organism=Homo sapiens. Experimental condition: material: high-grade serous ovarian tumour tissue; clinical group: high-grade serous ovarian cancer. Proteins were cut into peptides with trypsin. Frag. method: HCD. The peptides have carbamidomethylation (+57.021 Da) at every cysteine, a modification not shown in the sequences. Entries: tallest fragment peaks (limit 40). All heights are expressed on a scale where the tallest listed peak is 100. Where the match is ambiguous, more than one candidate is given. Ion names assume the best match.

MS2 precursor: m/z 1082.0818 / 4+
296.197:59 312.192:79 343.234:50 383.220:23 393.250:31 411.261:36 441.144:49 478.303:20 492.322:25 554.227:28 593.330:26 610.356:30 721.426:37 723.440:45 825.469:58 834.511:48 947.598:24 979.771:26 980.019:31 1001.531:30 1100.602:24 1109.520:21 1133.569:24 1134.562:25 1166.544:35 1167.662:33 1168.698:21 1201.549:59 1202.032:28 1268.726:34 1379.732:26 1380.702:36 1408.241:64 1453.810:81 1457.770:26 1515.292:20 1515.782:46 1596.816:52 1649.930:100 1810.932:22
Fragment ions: 296.197 is int VPV; 312.192 is b3; 343.234 is y3; 393.250 is b4-H2O; 411.261 is b4; 492.322 is int PVPVV; 593.330 is y17^3+; 610.356 is int PVVSLN; 721.426 is y6; 825.469 is y16^2+; 834.511 is y7; 947.598 is y8; 1268.726 is y11; 1379.732 is y25^2+; 1408.241 is y26^2+; 1453.810 is y14; 1457.770 is y27^2+; 1515.292 is y28^2+; 1515.782 is y28^2+ isotope; 1596.816 is y29^2+; 1649.930 is y16
Assignment: TLPVPVVSLNIYDVGPTTMHVQWQPVGGATGYILSYKPVK, probability 0.90
Modifications: none; Elemental formula: C202H314N48O55S; Theoretical neutral mass: 4324.2970 Da; Error: +0.3 ppm; Backbone bonds with an ion: 15 of 39